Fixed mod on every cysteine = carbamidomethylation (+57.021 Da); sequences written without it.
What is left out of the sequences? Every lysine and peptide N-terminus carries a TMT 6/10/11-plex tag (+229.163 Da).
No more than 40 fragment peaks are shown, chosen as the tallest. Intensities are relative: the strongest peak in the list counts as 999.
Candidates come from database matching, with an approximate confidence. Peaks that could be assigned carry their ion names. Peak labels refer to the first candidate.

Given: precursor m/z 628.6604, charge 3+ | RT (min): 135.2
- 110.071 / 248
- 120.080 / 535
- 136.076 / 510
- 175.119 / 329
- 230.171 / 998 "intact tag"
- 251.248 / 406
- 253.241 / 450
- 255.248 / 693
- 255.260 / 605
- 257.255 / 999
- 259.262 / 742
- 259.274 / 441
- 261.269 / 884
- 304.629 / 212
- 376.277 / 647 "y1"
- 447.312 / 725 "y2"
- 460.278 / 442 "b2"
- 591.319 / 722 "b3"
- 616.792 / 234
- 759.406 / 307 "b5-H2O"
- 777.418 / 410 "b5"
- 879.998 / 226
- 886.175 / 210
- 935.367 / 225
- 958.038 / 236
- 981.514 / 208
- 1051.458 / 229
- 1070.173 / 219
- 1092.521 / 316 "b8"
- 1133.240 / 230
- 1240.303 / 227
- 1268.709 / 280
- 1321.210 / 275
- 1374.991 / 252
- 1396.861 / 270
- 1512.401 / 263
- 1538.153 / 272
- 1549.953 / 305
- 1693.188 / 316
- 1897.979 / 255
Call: VMMVSAEDMDVAK (99%)
Modifications: only the fixed ones
Theoretical neutral mass: 1882.9608 Da
Mass error: -0.8 ppm
Share of listed intensity explained: 28%
Source protein: NADH dehydrogenase [ubiquinone] 1 beta subcomplex subunit 7 (MGAL_10B074610, A0A8B6F5Y0)
Residues: 42-54
Species: Mytilus galloprovincialis
Observed mass: 1882.959 Da
Residues whose order the peaks leave open: V1-M2, V4-S5, A6-D8, M9-V11

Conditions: Species: Mytilus galloprovincialis. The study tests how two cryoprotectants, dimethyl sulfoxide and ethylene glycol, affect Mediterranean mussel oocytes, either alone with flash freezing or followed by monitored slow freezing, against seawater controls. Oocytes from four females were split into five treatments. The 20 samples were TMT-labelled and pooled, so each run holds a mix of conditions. Sample details: material: oocytes; multiplexed conditions: seawater control, DMSO 1.5 M, ethylene glycol 1.5 M, each cryoprotectant with flash freezing or monitored slow freezing; fraction: 4. Protein cleavage by trypsin. Spectra from LTQ Orbitrap Elite.